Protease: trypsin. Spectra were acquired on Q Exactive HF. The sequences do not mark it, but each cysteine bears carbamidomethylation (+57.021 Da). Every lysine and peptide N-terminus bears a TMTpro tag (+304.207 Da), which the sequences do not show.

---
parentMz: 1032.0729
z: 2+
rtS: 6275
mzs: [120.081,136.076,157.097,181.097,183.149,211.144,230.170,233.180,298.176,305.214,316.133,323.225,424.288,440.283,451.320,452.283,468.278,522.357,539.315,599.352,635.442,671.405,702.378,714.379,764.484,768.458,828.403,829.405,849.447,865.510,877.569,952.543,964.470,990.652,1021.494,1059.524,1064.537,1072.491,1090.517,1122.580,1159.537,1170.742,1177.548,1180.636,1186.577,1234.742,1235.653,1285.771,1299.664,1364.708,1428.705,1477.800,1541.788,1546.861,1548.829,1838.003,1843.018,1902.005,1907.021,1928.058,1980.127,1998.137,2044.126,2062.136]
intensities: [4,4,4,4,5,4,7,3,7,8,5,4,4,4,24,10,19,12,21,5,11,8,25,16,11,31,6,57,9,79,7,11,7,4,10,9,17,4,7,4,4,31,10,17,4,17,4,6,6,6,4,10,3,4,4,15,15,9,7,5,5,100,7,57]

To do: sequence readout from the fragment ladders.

In neutral form, the 2+ precursor at m/z 1032.0729 has a mass of 2062.131 Da.

Beginning at water plus a proton (19.018), read the y ions from the C-terminus:
y1 451.320: +432.302 = K(+304.21)
y2 522.357: +71.037 = A
y3 635.442: +113.085 = L/I
y4 764.484: +129.042 = E
y5 877.569: +113.085 = L/I
y6 990.652: +113.083 = L/I
y8 1234.742: +244.090 = a gap that fits M(+15.99) + P (order open)
What is left from the last y ion to MH+: 828.40 = a stretch that the mass alone does not identify

b-ion ladder, read starting at the N-terminus, from a single proton (1.007):
b1 452.283: +451.276 = F with the terminal +304.21
b2 599.352: +147.069 = F
b3 714.379: +115.027 = D
b4 829.405: +115.026 = D
b? 1186.577: +357.172 = a stretch that the mass alone does not identify
b? 1299.664: +113.087 = L/I
b? 1428.705: +129.041 = E
b? 1541.788: +113.083 = L/I
From: last b ion; to: whole peptide (MH+ - H2O); difference: 503.34 = a gap that fits A + K(+304.21) (order open)

What the steps support is FFDD{244.090}LLELAK; they leave the rest open. Read L as L or I.

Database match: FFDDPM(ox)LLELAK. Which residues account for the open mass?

PM(ox) weighs 244.088, for the gap of 244.090.
Total: 2062.131 Da calculated, 2062.131 Da from the precursor.

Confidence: very strong, 99%
Peak annotations:
F immonium: 120.081
whole tag: 305.214
a1: 424.288
y1: 451.320
b1: 452.283
y2: 522.357
b2: 599.352
y3: 635.442
b3: 714.379
y4: 764.484
b4: 829.405
y5: 877.569
y6: 990.652
b7-CH4SO: 1122.580
y8-CH4SO: 1170.742
b7: 1186.577
y8: 1234.742
y9-CH4SO: 1285.771
b8: 1299.664
b9-CH4SO: 1364.708
b9: 1428.705
b10-CH4SO: 1477.800
b10: 1541.788
b11-CH4SO: 1548.829